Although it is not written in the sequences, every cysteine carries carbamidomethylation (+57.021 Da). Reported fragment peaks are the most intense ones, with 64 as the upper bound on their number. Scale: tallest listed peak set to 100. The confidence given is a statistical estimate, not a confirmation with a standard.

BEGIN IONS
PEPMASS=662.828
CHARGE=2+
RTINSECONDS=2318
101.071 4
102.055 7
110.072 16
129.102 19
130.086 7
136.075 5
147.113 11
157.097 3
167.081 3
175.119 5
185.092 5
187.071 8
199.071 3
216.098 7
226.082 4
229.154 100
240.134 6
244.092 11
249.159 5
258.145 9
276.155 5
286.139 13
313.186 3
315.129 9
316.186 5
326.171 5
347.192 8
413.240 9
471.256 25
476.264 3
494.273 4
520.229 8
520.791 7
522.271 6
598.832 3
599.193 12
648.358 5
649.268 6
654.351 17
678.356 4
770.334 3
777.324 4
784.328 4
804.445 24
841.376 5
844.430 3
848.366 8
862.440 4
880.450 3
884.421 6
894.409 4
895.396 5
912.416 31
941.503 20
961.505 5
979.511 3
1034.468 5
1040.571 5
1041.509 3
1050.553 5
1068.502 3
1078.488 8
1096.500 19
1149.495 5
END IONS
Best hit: KPGNNEGSGAPSPL, 0.90
Modifications: none; Calculated monoisotopic mass: 1323.6419 Da; Share of listed intensity explained: 36%; Cleavages seen: 4 of 13; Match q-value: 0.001; Neutral mass: 1323.641 Da; Cleavage: one end was not made by the enzyme; Order not shown by the fragments: K1-G9, P13-L14
Assignments:
y2 229.154
b10 912.416
b12 1096.500
y4 413.240
b12-H2O 1078.488
internal SGA 216.098
immonium E 102.055
a10 884.421
b10-NH3 895.396
y3 316.186
b9 841.376
b10-H2O 894.409
a12 1068.502

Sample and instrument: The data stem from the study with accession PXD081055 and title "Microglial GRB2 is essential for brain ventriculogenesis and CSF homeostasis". Organism: Mus musculus. Conditions of this sample: material: whole brain; genotype: wild type (Grb2 fl/fl control). The proteins were cleaved with trypsin. The mass spectrometer used was Q Exactive Plus, with HCD as the fragmentation method.